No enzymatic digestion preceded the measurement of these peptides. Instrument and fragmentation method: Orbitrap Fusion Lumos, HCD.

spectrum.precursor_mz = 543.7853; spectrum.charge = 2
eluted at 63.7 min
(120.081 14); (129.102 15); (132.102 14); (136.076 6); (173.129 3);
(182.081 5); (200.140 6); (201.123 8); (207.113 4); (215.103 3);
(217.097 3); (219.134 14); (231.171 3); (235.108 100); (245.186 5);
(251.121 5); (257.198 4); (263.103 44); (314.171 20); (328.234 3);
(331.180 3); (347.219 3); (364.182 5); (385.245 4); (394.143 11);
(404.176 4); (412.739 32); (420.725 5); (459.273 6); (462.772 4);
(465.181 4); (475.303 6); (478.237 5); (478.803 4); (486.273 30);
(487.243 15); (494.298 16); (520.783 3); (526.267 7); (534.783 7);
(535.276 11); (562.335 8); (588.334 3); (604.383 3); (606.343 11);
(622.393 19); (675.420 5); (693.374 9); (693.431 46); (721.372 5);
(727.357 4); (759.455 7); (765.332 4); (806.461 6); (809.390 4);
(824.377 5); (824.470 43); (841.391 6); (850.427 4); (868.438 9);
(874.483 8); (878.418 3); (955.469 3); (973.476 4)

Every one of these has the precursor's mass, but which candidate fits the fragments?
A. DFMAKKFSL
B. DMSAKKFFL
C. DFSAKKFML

The answer is A, DFMAKKFSL. b and y ions matched to peaks: 16 for A, 4 for B and 7 for C.

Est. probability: 0.99
Assignments: imm. F (120.081); y1 (132.102); AK internal (200.140); y2-H2O (201.123); y2 (219.134); a2 (235.108); KK internal (257.198); b2 (263.103); AKK internal (328.234); MAK internal (331.180); y6²⁺ (347.219); b3 (394.143); y7²⁺ (412.739); MAKK internal (459.273); b4 (465.181); AKKF internal (475.303); b8²⁺ (478.237); y8²⁺ (486.273); y4 (494.298); p-H2O²⁺ (534.783); p-NH3²⁺ (535.276); y5-H2O (604.383); y5 (622.393); y6-H2O (675.420); a6 (693.374); y6 (693.431); b6 (721.372); y7-H2O (806.461); y7 (824.470); b7-H2O (850.427); b7 (868.438); b8 (955.469)